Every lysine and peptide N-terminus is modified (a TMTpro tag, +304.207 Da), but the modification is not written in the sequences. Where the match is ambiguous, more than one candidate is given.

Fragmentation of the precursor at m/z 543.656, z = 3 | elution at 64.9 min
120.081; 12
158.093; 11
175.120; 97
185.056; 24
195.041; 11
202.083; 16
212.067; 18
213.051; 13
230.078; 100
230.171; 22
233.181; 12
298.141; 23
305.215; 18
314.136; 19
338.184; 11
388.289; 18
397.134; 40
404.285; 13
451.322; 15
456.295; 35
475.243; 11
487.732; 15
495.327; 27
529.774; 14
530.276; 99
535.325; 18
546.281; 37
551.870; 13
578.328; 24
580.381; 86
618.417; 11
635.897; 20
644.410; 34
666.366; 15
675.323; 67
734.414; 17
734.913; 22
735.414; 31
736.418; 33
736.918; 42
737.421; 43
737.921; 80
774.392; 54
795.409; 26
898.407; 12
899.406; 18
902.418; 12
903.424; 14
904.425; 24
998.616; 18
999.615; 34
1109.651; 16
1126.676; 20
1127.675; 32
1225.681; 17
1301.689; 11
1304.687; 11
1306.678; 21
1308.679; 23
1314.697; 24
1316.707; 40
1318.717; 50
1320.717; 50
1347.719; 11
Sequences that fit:
* VMMEVQKR: fairly confident
Chemical formula: C58[13C]14H127N15[15N]4O18S2 | Theoretical neutral mass: 1627.9399 Da | Neutral mass: 1627.946 Da | Residues whose order the peaks leave open: V5-K7
Identified fragments: 158.093 y1-17 | 175.120 y1 | 305.215 whole tag | 404.285 b1 | 535.325 b2 | 666.366 b3 | 795.409 b4 | 1225.681 y7

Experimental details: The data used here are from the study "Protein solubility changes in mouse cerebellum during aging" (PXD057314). Organism: Mus musculus. Experimental condition: run type: fraction series; material: cerebellum; fraction: 20. The digest was prepared with trypsin. Acquisition details: instrument Orbitrap Exploris 480, fragmentation HCD.